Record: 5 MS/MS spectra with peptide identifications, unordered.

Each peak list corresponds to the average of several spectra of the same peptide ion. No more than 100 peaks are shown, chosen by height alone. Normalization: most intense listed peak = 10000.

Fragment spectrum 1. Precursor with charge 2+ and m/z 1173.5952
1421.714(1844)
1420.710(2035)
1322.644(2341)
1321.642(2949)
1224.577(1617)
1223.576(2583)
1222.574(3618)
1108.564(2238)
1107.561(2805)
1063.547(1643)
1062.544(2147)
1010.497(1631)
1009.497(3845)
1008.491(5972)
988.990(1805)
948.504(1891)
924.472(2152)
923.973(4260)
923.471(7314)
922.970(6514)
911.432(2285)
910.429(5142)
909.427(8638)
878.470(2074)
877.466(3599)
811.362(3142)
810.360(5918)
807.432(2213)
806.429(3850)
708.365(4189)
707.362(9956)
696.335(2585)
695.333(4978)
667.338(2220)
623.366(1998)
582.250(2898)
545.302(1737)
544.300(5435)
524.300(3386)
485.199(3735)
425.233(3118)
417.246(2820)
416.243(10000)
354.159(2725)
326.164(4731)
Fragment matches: 416.243 y4, 544.300 y5, 707.362 y6, 806.429 y7, 877.466 y8, 948.504 y9, 1062.544 y10, 1222.574 y11, 1321.642 y12, 1420.710 y13, 922.970 y17^2, 354.159 b3-17, 485.199 b4-17, 582.250 b5-17, 695.333 b6-17, 810.360 b7-17, 909.427 b8-17, 1008.491 b9-17, 1107.561 b10-17, 326.164 int. PID, 425.233 int. PIDV, 524.300 int. PIDVV, 623.366 int. PIDVVV, 417.246 y4 M+1, 545.302 y5 M+1, 696.335 b6-17 M+1, 708.365 y6 M+1, 807.432 y7 M+1, 811.362 b7-17 M+1, 878.470 y8 M+1, 910.429 b8-17 M+1, 911.432 b8-17 M+2, 923.471 y17^2 M+1, 923.973 y17^2 M+2, 924.472 y17^2 M+3, 1009.497 b9-17 M+1, 1010.497 b9-17 M+2, 1063.547 y10 M+1, 1108.564 b10-17 M+1, 1223.576 y11 M+1, 1224.577 y11 M+2, 1322.644 y12 M+1, 1421.714 y13 M+1
Peptide: QLEMPIDVVVC(+57.02)NAAVYQPTAK [near certain, 99%]
Backbone bonds with an ion: 11 of 20

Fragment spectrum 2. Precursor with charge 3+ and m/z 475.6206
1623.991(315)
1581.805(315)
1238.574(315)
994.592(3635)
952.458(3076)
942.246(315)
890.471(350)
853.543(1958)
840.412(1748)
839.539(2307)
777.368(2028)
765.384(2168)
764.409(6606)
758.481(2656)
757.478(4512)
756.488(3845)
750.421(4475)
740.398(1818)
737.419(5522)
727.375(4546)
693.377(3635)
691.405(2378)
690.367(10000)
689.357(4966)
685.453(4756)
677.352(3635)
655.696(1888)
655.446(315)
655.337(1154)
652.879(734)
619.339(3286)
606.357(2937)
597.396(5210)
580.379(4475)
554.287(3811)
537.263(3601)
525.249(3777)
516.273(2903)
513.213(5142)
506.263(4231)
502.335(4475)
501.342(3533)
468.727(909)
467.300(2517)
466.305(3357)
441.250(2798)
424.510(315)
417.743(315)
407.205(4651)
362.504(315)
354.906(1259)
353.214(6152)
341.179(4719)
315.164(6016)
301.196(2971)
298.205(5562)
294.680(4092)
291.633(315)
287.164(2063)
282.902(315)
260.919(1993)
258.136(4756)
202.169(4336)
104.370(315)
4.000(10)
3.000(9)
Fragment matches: 501.342 y4, 685.453 y6, 756.488 y7, 853.543 y8, 315.164 b3, 740.398 b8, 258.136 y2-17, 597.396 y5-17, 994.592 y10-17, 554.287 b6-18, 287.164 a3, 298.205 int. ALL, 341.179 int. TPAA, 353.214 int. PAAL, 466.305 int. PAALL
Peptide: SNIVGTPAALLLQK [very likely, 90%]
Backbone bonds with an ion: 5 of 13

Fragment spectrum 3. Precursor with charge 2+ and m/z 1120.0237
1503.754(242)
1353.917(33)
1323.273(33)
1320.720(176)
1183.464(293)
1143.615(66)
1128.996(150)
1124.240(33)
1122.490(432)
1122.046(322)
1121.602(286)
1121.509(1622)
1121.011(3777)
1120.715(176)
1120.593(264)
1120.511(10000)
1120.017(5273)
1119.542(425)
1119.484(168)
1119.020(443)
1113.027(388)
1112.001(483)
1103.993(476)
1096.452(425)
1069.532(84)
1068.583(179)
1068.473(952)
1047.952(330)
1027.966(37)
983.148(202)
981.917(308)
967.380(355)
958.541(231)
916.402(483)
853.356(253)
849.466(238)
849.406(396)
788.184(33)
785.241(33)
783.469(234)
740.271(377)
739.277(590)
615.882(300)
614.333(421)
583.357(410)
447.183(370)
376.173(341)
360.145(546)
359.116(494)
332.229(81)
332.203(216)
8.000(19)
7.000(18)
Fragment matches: 583.357 y5, 783.469 y7, 1143.615 y11, 1027.966 y18^2, 447.183 b4, 739.277 b6, 967.380 b8, 1096.452 b9, 1183.464 b10, 1120.017 parent^2, 740.271 b6 M+1, 1120.511 parent^2 M+1, 1121.011 parent^2 M+2, 1121.509 parent^2 M+3
Peptide: SPFDYELDESSGESLHSVIK [very likely, 85%]
Backbone bonds with an ion: 8 of 19

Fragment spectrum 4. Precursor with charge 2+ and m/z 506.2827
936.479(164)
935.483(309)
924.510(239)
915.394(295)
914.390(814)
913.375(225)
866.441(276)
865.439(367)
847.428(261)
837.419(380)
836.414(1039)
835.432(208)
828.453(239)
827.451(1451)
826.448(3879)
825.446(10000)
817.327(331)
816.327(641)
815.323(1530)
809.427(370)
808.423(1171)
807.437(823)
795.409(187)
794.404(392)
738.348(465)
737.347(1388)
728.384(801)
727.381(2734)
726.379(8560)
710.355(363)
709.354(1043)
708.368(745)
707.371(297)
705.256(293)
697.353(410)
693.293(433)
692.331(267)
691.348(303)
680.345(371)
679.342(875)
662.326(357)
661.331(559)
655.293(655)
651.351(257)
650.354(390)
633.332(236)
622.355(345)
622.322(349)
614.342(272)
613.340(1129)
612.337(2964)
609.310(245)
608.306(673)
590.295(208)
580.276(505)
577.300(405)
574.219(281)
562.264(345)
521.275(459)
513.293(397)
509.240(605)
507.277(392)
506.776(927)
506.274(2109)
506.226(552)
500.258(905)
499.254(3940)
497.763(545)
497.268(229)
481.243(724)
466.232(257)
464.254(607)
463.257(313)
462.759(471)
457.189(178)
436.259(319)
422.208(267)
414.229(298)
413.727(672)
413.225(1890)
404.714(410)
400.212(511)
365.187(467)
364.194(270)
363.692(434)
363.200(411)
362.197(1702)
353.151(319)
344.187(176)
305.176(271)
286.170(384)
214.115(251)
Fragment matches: 305.176 y3, 362.197 y4, 499.254 y5, 612.337 y6, 726.379 y7, 363.692 y7^2, 825.446 y8, 413.225 y8^2, 924.510 y9, 462.759 y9^2, 286.170 b3, 400.212 b4, 513.293 b5, 650.354 b6, 707.371 b7, 794.404 b8, 865.439 b9, 344.187 y4-18, 481.243 y5-18, 708.368 y7-18, 709.354 y7-17, 807.437 y8-18, 808.423 y8-17, 404.714 y8-17^2, 847.428 b9-18, 622.355 a6, 497.268 parent-18^2, 497.763 parent-17^2, 506.274 parent^2, 214.115 int. VN, 353.151 int. HGSA, 365.187 int. NLH, 422.208 int. NLHG, 464.254 int. VNLH, 363.200 y4 M+1, 364.194 y7^2 M+1, 413.727 y8^2 M+1, 414.229 y8^2 M+2, 463.257 y9^2 M+1, 500.258 y5 M+1, 506.776 parent^2 M+1, 507.277 parent^2 M+2, 613.340 y6 M+1, 614.342 y6 M+2, 651.351 b6 M+1, 710.355 y7-17 M+1, 727.381 y7 M+1, 728.384 y7 M+2, 795.409 b8 M+1, 809.427 y8-17 M+1, 826.448 y8 M+1, 827.451 y8 M+2, 828.453 y8 M+3, 866.441 b9 M+1
Peptide: SVVNLHGSAK [near certain, 99%]
Backbone bonds with an ion: 9 of 9

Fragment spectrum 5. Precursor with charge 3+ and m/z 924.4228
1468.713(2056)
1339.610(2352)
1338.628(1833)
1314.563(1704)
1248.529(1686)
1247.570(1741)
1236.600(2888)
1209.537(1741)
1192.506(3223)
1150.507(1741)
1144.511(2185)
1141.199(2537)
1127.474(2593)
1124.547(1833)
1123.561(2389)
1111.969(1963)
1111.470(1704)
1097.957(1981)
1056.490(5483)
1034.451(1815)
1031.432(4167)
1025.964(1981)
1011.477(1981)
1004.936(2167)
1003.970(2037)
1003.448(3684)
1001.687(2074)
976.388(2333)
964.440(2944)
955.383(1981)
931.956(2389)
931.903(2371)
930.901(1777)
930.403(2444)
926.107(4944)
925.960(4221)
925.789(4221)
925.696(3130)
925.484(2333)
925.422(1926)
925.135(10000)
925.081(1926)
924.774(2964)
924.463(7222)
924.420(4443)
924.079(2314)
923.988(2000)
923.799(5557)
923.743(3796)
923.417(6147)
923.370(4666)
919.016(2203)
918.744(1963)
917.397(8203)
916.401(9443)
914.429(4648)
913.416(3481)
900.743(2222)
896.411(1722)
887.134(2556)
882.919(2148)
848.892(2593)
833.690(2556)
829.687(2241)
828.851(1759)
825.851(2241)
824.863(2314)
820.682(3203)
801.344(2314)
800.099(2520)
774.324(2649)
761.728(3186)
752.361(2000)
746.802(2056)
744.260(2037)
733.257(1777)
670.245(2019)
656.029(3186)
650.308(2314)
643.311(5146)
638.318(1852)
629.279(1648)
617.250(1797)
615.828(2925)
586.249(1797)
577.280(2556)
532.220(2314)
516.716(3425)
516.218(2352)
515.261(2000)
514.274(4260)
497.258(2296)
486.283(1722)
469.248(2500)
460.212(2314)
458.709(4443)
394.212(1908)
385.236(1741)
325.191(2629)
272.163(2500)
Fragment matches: 916.401 y8, 458.709 y8^2, 1031.432 y9, 516.218 y9^2, 1144.511 y10, 824.863 y15^2, 1003.448 y18^2, 1111.470 y20^2, 913.416 b8, 1123.561 b10, 801.344 y7-18, 1127.474 y10-17, 1209.537 y22-18^2, 918.744 parent-17^3, 924.420 parent^3, 917.397 y8 M+1, 1111.969 y20^2 M+1, 1124.547 b10 M+1
Peptide: TSFTLSEFPLGTC(+57.02)GEIDPENPTC(+57.02)AK [very likely, 90%]
Backbone bonds with an ion: 7 of 24

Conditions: The sample material stems from Zea mays. Peptides were fragmented with CID.